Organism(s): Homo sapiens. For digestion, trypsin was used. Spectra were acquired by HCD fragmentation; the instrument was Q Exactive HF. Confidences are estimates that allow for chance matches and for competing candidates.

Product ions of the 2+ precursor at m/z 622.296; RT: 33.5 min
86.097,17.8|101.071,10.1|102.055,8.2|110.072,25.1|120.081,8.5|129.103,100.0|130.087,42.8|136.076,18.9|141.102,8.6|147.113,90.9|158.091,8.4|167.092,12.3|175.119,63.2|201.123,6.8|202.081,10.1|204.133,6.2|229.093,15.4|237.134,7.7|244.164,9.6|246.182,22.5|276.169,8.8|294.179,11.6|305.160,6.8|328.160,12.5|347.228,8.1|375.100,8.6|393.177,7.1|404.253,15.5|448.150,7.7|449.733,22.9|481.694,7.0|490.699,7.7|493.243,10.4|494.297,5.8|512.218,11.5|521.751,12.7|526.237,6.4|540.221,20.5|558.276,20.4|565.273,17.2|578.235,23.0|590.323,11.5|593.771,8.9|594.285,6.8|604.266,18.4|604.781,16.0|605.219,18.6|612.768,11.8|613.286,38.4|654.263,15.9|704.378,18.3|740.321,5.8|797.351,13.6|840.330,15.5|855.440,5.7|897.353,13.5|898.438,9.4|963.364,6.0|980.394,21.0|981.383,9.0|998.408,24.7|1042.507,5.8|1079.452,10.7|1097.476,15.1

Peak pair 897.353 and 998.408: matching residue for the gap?
Gap of 101.055 observed, consistent with residue mass 101.048 for threonine (T).

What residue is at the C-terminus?
K = lysine.

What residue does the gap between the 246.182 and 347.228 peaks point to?
Between the peaks lies a gap of 101.046, matching threonine (T), for which the residue mass is 101.048.

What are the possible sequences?
#1 GGSGSH(cam)NWGTVK | high

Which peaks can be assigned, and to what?
147.113 -> y1; 246.182 -> y2; 347.228 -> y3; 404.253 -> y4; 590.323 -> y5; 704.378 -> y6; 898.438 -> y7; 449.733 -> y7++; 493.243 -> y8++; 1042.507 -> y9; 521.751 -> y9++; 565.273 -> y10++; 202.081 -> b3; 540.221 -> b6; 654.263 -> b7; 840.330 -> b8; 897.353 -> b9; 998.408 -> b10; 1097.476 -> b11; 129.103 -> y1-H2O; 130.087 -> y1-NH3; 980.394 -> b10-H2O; 981.383 -> b10-NH3; 490.699 -> b10-H2O++; 1079.452 -> b11-H2O; 512.218 -> a6; 613.286 -> precursor-H2O++; 201.123 -> internal TV; 110.072 -> immonium H

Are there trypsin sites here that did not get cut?
Missed cleavages: none.

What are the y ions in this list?
y1, y2, y3, y4, y5, y6, y7, y8, y9 and y10.